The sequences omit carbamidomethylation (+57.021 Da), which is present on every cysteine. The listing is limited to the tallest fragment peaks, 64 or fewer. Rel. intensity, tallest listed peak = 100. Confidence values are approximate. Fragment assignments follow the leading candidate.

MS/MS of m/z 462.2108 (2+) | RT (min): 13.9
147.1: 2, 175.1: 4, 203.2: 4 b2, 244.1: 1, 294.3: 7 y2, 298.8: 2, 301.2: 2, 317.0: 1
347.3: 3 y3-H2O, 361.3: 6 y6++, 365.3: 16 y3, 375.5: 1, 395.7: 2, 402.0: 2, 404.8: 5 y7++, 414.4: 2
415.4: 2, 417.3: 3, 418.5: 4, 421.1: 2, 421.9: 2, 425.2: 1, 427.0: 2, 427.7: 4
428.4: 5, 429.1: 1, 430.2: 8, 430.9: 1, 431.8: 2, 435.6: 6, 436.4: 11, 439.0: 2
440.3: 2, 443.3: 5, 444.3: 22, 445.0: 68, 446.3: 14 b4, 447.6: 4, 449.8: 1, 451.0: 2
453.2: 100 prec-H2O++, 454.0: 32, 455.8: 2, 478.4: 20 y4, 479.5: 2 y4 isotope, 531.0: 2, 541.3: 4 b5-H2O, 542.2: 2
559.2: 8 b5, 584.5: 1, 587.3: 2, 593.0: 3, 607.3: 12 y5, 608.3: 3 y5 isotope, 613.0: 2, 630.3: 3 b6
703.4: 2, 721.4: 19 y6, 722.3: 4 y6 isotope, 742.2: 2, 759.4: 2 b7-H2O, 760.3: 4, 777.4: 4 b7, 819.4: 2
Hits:
1) DSNEIAM[Oxidation]K: 99%
Precursor mass error: +0.5 ppm; Cleavages seen: 7 of 7; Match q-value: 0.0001; Precursor neutral mass: 922.407 Da; Order not fixed by the main ion series: none

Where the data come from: Organism(s): Verticillium longisporum. Supernatant proteins precipitated with TCA/acetone, separated by 12% SDS-PAGE, lanes cut into ten slices, in-gel trypsin digestion; C18 PepMap nano-LC with LTQ Velos Pro MS/MS; Proteome Discoverer Sequest/Mascot search, spectral counting. Sample details: strain: Vl43; material: culture supernatant (exoproteome); medium: simulated xylem medium; time: 4 days in test medium after 4 days pre-culture. Enzyme: trypsin. Fragment spectra were generated by CID and measured on LTQ Orbitrap Velos. Expect fragment mass errors of up to 0.5 m/z.